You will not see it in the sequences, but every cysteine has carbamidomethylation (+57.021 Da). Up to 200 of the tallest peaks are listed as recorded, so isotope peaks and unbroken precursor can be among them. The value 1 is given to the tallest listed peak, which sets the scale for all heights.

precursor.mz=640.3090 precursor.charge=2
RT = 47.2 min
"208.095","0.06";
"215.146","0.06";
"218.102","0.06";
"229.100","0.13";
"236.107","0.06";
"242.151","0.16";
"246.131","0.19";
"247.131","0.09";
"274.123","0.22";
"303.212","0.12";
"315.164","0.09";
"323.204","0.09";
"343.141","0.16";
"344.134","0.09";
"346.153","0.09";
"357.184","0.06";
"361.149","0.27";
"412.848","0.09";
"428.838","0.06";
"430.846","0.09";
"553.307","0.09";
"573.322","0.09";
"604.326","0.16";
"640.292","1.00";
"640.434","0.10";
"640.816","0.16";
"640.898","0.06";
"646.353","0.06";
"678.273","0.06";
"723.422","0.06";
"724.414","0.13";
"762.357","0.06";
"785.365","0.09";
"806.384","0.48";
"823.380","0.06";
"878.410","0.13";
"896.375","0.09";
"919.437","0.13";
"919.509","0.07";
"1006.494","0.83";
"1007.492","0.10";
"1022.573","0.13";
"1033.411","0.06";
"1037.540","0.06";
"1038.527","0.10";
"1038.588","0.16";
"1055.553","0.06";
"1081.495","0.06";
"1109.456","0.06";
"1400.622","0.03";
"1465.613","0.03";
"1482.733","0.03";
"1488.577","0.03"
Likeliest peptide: CLSISDWDRK
Confidence: 99%
Close rivals: none close
Share of listed intensity explained: 35%; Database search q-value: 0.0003; Residues the ladder does not order: C1-L2, S5-D6, W7-D8, R9-K10
Assigned peaks: 246.131 -> a(2), 274.123 -> b(2), 303.212 -> y(2), 343.141 -> b(3)-H2O, 361.149 -> b(3), 604.326 -> y(4), 806.384 -> y(6), 1006.494 -> y(8), 1007.492 -> y(8) isotope

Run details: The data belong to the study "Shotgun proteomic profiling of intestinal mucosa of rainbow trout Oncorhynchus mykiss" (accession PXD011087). Organism: Oncorhynchus mykiss. Experimental condition: material: posterior intestinal mucosa; treatment: mock exposure (sterile tryptic soya broth); time: 3 days post exposure; extract: FASP tryptic digest. Proteins were digested with trypsin. The mass spectrometer was TripleTOF 5600.